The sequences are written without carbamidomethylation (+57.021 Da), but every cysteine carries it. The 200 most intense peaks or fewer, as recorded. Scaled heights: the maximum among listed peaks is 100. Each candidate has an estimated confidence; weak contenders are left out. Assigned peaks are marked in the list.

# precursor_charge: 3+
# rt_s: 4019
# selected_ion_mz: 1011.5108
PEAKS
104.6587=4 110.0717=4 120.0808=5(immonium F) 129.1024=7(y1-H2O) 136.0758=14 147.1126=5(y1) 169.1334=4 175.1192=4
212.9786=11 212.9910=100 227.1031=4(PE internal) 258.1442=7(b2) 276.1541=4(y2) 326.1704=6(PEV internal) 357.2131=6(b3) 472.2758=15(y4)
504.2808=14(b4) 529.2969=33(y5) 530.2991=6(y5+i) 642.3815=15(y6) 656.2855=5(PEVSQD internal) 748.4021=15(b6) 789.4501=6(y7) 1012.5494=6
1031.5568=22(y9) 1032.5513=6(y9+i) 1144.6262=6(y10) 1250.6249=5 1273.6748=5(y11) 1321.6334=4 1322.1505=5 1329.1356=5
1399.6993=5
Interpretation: KEVFPFPEVSQDELNEINQFLGPVEK
Reliability: 99%
Mods: none
Calculated monoisotopic mass: 3031.5179 Da
Error: -2.4 ppm
Matched intensity: 52%
Backbone bonds with an ion: 13 of 25
Protein: Complex I assembly factor ACAD9, mitochondrial (ACAD9, Q9H845)
Residues: 51-76
Precursor neutral mass: 3031.511 Da
Order not fixed by the main ion series: K1-E2, P5-F6, P7-N15, N18-Q19, P23-V24

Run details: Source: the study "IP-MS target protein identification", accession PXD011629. Experimental condition: material: SDS-PAGE gel band of immunoprecipitate; treatment: immunoprecipitation with monoclonal antibody; extract: antibody pull-down, in-gel digest. Protease: trypsin. The data were collected using HCD fragmentation.